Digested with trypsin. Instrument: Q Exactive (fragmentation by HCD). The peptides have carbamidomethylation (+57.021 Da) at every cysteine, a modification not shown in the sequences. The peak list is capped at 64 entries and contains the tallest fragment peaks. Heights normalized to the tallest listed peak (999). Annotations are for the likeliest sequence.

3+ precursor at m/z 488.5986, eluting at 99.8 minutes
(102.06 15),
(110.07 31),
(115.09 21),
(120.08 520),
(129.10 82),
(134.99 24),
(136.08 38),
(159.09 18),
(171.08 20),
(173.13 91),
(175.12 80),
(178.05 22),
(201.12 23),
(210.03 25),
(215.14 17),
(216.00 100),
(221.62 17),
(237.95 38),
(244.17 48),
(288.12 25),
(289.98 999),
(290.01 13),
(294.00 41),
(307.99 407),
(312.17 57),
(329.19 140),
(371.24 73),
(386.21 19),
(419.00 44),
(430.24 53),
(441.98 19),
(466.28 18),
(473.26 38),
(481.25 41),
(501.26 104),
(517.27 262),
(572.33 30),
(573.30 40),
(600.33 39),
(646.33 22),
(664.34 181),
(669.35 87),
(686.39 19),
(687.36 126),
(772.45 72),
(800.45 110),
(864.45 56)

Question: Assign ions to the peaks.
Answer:
* 175.12 = y1 +R
* 329.19 = y3 +PG
* 430.24 = y4 +T
* 517.27 = y5 +S
* 664.34 = y6 +F
* 864.45 = y8 +SL
* 501.26 = b4
* 600.33 = b5 +V
* 687.36 = b6 +S
* 800.45 = b7 +L
* 312.17 = y3-17
* 646.33 = y6-18
* 669.35 = b6-18
* 572.33 = a5
* 772.45 = a7
* 173.13 = int. SL-28
* 201.12 = int. SL
* 120.08 = Imm-F

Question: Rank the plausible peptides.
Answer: MRNVVSLFSTPGR [99%]

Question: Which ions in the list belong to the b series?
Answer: b4, b5, b6 and b7.

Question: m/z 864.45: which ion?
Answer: The peak at m/z 864.45 belongs to y8, i.e. the last 8 residues (SLFSTPGR), charge 1+.

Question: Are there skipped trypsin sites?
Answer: Yes: after R2 (1 in all).